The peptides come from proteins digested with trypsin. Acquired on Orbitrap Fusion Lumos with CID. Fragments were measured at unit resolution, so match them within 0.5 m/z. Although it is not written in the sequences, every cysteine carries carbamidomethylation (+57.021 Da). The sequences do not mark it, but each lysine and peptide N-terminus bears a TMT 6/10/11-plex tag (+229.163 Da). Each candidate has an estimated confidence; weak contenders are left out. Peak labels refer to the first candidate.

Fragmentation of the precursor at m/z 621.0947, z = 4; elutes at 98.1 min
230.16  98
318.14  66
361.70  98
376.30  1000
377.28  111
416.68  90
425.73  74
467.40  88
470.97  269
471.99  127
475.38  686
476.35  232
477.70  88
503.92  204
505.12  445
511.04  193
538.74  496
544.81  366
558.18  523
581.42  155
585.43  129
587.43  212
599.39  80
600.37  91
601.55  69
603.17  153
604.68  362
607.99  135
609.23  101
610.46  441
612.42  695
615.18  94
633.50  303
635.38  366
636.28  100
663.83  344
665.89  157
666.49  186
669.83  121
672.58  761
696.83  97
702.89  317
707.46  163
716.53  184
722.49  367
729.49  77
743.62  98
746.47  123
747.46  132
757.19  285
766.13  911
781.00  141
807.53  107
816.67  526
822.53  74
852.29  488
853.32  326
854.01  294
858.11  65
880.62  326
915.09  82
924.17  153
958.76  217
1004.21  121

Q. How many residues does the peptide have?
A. 18 amino acid residues.

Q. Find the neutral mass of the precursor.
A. Multiplying (m/z − 1.00728) by 4 gives a neutral mass of 2480.350 Da.

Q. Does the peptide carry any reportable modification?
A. The answer is no.

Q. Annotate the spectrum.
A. 376.30 (y1) | 475.38 (y2) | 635.38 (y3) | 318.14 (y3^2) | 722.49 (y4) | 361.70 (y4^2) | 425.73 (y5^2) | 503.92 (b7^2) | 665.89 (b10^2) | 716.53 (b11^2) | 766.13 (b12^2) | 816.67 (b13^2) | 880.62 (b14^2) | 924.17 (b15^2) | 1004.21 (b16^2) | 729.49 (y11-18^2) | 707.46 (b11-18^2) | 757.19 (b12-18^2) | 807.53 (b13-18^2) | 915.09 (b15-18^2) | 377.28 (y1 iso1) | 476.35 (y2 iso1) | 636.28 (y3 iso1)

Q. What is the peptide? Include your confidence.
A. ENVPSHLPQVTVTQSCVK, probability 99%

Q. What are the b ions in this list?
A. b7, b10, b11, b12, b13, b14, b15 and b16.

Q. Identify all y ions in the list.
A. y1, y2, y3, y4 and y5.

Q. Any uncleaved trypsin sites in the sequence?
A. None present.